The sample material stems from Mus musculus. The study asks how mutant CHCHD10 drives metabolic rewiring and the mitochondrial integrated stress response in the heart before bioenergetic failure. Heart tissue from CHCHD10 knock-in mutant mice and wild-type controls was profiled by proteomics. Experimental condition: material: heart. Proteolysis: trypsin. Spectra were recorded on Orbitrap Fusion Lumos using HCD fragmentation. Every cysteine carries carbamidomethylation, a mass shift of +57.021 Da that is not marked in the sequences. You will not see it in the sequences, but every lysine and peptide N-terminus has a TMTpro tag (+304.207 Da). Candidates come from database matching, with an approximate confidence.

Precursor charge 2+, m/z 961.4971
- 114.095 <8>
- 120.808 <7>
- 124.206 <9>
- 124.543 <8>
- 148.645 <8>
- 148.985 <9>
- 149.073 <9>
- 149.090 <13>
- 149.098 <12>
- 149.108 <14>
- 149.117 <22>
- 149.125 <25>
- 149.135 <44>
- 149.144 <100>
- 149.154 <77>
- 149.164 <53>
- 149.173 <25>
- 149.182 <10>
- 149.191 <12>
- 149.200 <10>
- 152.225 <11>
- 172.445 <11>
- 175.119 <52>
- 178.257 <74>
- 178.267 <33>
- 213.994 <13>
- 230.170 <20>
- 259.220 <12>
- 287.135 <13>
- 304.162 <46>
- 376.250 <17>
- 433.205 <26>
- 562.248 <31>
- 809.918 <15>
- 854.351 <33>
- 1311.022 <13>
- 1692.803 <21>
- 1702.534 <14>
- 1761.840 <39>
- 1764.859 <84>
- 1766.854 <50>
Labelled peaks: 175.119 (y1 +R), 304.162 (y2 +E), 433.205 (y3 +E), 562.248 (y4 +E), 854.351 (y6 +YE), 376.250 (b1 +A), 809.918 (b8²⁺), 287.135 (y2-NH3)
Proposed peptides:
- AMKEYEEEER, near certain, 99%
PTMs: only the fixed ones
Formula: C70[13C]14H134N16[15N]4O28S
Theoretical neutral mass: 1920.9748 Da
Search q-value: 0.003
From protein: Hsp90 co-chaperone Cdc37 (Cdc37, Q61081)
Residues: 275-284
Taxon: Mus musculus
Measured neutral mass: 1920.980 Da
Order not fixed by the main ion series: M2-E4, Y5-E6